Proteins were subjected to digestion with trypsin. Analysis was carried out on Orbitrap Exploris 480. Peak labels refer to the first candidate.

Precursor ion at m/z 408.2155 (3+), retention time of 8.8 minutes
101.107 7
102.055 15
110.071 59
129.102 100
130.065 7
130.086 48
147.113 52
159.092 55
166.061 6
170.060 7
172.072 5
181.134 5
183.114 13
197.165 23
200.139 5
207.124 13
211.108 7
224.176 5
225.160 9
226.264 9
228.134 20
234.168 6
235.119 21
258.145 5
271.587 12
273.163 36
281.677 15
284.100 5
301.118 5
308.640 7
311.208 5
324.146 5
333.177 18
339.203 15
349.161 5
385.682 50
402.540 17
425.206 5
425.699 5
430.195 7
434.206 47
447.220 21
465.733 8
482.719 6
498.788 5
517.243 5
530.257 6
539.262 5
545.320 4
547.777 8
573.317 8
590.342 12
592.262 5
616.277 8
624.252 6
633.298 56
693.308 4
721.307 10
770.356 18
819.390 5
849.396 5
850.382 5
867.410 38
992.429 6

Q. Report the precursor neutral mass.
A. Taking the proton mass 1.00728 off the m/z and then multiplying by 3 gives 1221.625 Da.

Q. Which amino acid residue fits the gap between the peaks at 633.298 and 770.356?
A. The gap comes to 137.058. The residue that fits is histidine (H), residue mass 137.059.

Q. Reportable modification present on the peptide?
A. The answer is no.

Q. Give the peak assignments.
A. 147.113 = y1, 333.177 = y3, 447.220 = y4, 633.298 = y5, 770.356 = y6, 385.682 = y6++, 867.410 = y7, 434.206 = y7++, 547.777 = y9++, 590.342 = b5, 129.102 = y1-H2O, 130.086 = y1-NH3, 258.145 = y2-H2O, 430.195 = y4-NH3, 616.277 = y5-NH3, 308.640 = y5-NH3++, 849.396 = y7-H2O, 850.382 = y7-NH3, 425.206 = y7-H2O++, 425.699 = y7-NH3++, 482.719 = y8-NH3++, 539.262 = y9-NH3++, 224.176 = b2-H2O, 225.160 = b2-NH3, 339.203 = b3-NH3, 573.317 = b5-NH3, 465.733 = b8-NH3++, 530.257 = b9-NH3++, 101.107 = a1, 402.540 = prec-NH3+++, 172.072 = int NG, 200.139 = int LN-CO, 207.124 = int PH-CO, 228.134 = int LN, 235.119 = int PH, 324.146 = int HW, 349.161 = int NPH, 592.262 = int PHWNG, 721.307 = int PHWNGE, 102.055 = immonium E, 110.071 = immonium H, 159.092 = immonium W

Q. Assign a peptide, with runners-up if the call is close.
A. KLNPHWNGEK
Certainty: 99%

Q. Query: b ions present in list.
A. b5.

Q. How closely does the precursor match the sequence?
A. The expected m/z is 408.2158, making the error -0.6 ppm.

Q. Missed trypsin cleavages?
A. Number missed: 1, directly after K1.